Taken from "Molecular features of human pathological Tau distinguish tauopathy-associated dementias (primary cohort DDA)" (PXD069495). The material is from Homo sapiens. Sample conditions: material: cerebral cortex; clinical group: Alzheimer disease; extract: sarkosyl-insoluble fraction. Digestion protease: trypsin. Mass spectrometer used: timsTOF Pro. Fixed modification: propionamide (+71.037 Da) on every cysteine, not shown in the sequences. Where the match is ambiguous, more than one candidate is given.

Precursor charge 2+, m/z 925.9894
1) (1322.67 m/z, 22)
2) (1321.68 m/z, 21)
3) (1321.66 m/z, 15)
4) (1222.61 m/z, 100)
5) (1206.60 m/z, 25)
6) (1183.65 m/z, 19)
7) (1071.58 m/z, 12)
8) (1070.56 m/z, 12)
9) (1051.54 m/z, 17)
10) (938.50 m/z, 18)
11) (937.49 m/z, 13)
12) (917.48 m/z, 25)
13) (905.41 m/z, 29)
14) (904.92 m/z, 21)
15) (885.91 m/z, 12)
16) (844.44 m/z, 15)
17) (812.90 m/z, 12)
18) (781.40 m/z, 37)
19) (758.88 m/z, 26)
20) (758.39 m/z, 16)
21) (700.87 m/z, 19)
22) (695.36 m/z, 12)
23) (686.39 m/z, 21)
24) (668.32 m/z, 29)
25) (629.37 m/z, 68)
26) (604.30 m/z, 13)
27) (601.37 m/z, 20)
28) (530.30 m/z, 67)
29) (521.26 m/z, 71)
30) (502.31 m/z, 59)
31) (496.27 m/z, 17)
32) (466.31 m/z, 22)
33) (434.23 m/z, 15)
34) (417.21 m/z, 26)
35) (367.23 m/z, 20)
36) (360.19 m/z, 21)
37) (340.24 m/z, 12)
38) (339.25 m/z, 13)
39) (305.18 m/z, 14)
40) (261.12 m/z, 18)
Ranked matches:
1. YPVGIVGNNGVLFSESAK	very high, 99%
Mods: none
Molecular formula: C84H131N21O26
Monoisotopic mass: 1849.9574 Da
Precursor mass error: +3.7 ppm
Matched intensity: 63%
Backbone bonds with an ion: 14 of 17
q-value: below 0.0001
Neutral mass: 1849.964 Da
Termini: one end was not made by the enzyme
What each peak is: 305.18 = y3 +SAK, 434.23 = y4 +E, 521.26 = y5 +S, 668.32 = y6 +F, 781.40 = y7 +L, 937.49 = y9 +GV, 1051.54 = y10 +N, 1222.61 = y12 +GN, 1321.68 = y13 +V, 844.44 = y17²⁺, 261.12 = b2 +YP, 360.19 = b3 +V, 417.21 = b4 +G, 530.30 = b5 +I, 629.37 = b6 +V, 686.39 = b7 +G, 1070.56 = b11, 1183.65 = b12 +L, 601.37 = a6, 917.48 = precursor-NH3²⁺, 367.23 = internal-PVGI